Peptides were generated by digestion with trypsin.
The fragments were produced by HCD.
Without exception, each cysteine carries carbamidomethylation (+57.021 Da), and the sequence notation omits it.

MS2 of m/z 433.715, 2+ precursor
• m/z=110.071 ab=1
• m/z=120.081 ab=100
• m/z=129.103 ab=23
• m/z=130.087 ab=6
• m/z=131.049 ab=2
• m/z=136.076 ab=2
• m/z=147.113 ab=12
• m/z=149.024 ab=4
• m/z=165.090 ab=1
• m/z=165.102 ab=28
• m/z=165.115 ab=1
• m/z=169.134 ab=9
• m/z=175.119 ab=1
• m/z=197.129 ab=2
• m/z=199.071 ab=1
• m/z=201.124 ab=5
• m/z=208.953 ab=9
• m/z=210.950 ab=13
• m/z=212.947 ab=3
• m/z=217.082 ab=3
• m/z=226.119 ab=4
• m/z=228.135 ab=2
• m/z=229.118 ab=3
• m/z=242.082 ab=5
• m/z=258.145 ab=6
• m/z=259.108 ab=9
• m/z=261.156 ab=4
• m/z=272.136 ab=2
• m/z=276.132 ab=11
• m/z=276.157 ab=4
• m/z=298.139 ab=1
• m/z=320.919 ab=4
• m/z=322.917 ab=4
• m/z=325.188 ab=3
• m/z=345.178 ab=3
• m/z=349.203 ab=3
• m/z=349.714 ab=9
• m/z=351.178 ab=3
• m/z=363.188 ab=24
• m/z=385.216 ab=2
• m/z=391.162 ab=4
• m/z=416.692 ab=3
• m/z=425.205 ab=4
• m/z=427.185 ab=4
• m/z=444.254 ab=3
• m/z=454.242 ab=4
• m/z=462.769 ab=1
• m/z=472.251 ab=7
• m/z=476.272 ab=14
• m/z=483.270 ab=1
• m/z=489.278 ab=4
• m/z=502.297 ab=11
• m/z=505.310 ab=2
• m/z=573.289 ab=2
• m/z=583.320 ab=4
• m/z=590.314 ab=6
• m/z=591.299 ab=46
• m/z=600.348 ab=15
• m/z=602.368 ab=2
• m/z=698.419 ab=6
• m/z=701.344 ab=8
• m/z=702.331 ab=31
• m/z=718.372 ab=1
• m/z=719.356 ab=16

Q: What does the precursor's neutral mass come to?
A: 865.415 Da, found by subtracting 1.00728 from the m/z and multiplying the difference by 2.

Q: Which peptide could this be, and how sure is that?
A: FQN(deam)ISEK
Estimated confidence: 99%

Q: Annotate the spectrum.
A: 120.08: imm. F, 591.30: y5, 702.33: y6-NH3, 363.19: y3, 129.10: y1-H2O, 719.36: y6, 476.27: y4, 147.11: y1, 276.13: b2, 259.11: b2-NH3, 701.34: y6-H2O, 130.09: y1-NH3, 258.15: y2-H2O, 201.12: internal IS, 276.16: y2, 391.16: b3, 425.21: p-NH3 2+, 351.18: y6-H2O 2+, 217.08: internal SE, 229.12: internal N(deam)I, 345.18: y3-H2O, 573.29: y5-H2O, 199.07: internal SE-H2O